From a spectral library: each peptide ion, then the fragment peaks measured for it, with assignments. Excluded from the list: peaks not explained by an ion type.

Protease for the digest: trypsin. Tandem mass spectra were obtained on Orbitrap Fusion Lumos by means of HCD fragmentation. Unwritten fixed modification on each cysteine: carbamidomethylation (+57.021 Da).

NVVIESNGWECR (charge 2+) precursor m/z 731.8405
102.055	26	E immonium
133.044	26	C(cam) immonium
158.093	33	y1-NH3
171.150	27	VV-CO internal
175.119	134	y1
185.165	225	VI-CO internal
186.124	999	a2
199.145	25	VV internal
213.160	141	VI internal
214.119	534	b2
215.140	78	IE-CO internal
243.135	41	IE internal
285.193	30	a3
296.162	37	b3-NH3
313.188	464	b3
335.151	103	y2
426.272	42	b4
464.194	59	y3
650.273	35	y4
707.294	103	y5
821.337	83	y6
908.369	301	y7
1019.401	34	y8-H2O
1037.411	379	y8
1150.496	411	y9
1249.565	228	y10
Posterior probability: 0.99

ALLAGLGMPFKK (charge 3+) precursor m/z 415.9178
101.071	11	AG-CO internal
104.053	52	M immonium
120.081	25	F immonium
129.066	14	AG internal
129.103	166	y1-H2O
130.087	45	y1-NH3
143.119	119	GL-CO internal
147.113	80	y1
157.134	999	a2
171.113	29	GL internal
185.129	321	b2
199.181	71	LL-CO internal
217.135	57	PF-CO internal
227.176	33	LL internal
228.135	49	GLG internal
242.151	175	LAG internal
245.130	92	PF internal
257.198	25	y2-H2O
260.169	42	y4++
275.209	100	y2
276.172	37	FK internal
298.214	30	b3
299.173	37	AGLG internal
355.236	13	LLAG internal
373.225	197	PFK internal
410.743	41	y7++
422.278	38	y3
426.273	10	b5
439.254	94	y8++
474.773	123	y9++
501.321	21	y4-H2O
504.266	11	MPFK internal
519.331	432	y4
531.315	41	y10++
650.372	48	y5
707.394	332	y6
820.476	44	y7
877.499	230	y8
948.536	114	y9
Posterior probability: 0.99